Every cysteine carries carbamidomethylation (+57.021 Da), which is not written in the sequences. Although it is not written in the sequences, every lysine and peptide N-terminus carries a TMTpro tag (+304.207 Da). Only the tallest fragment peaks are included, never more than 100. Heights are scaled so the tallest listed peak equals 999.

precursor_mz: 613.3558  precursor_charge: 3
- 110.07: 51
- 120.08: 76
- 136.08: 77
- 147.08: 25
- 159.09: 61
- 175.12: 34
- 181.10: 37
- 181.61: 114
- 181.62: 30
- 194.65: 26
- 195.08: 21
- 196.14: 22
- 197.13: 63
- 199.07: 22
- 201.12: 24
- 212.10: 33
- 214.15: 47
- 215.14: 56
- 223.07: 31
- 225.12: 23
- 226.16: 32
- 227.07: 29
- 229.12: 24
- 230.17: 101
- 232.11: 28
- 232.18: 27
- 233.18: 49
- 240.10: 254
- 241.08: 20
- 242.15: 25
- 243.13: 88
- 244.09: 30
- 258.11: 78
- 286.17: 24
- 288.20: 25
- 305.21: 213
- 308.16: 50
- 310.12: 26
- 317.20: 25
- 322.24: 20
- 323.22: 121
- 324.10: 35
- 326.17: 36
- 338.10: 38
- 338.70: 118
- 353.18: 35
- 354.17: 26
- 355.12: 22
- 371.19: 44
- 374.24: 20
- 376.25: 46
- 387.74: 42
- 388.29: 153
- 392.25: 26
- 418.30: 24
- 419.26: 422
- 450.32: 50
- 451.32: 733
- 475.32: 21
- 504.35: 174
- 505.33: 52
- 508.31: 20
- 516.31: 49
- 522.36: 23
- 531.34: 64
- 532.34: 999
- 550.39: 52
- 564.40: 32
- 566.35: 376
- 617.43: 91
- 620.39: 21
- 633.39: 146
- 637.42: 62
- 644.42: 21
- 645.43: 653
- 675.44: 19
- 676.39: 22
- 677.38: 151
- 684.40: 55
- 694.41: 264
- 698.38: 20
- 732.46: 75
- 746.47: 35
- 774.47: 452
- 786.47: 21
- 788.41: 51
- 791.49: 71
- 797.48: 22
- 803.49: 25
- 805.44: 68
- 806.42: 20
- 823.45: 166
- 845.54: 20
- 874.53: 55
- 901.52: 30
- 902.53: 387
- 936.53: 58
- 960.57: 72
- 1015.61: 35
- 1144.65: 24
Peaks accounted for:
y1: 451.32
y1++: 226.16
y2: 566.35
y3: 694.41
y4: 823.45
y5: 936.53
b1: 419.26
b2: 532.34
b3: 645.43
b4: 774.47
b5: 902.53
b6: 1015.61
b7: 1144.65
y3-H2O: 676.39
y3-NH3: 677.38
y3-H2O++: 338.70
y4-H2O: 805.44
y4-NH3: 806.42
a2: 504.35
a3: 617.43
a4: 746.47
a5: 874.53
int QL-CO: 214.15
int IE-CO: 215.14
int IE-H2O: 225.12
int EQ-H2O: 240.10
int QL: 242.15
int IE: 243.13
int QD: 244.09
int EQ: 258.11
int IEQ-H2O: 353.18
int IEQ: 371.19
cleaved tag: 305.21
Leading candidate: NLIEQLEQDK
Estimated probability: 99%
PTMs: only the fixed ones
Theoretical neutral mass: 1837.0442 Da
Mass error: +0.7 ppm
Bonds covered: 9 of 9
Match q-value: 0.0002
Taxon: Homo sapiens
Measured neutral mass: 1837.046 Da

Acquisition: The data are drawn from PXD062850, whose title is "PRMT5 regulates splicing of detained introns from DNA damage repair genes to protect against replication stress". The sample derives from Homo sapiens. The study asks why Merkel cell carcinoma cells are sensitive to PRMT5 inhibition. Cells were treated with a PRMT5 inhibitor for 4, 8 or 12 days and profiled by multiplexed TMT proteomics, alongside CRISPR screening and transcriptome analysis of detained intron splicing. Conditions of this sample: material: Merkel cell carcinoma cells. Digestion was done with trypsin. The peptide ions were fragmented by HCD; the mass spectrometer was Orbitrap Eclipse.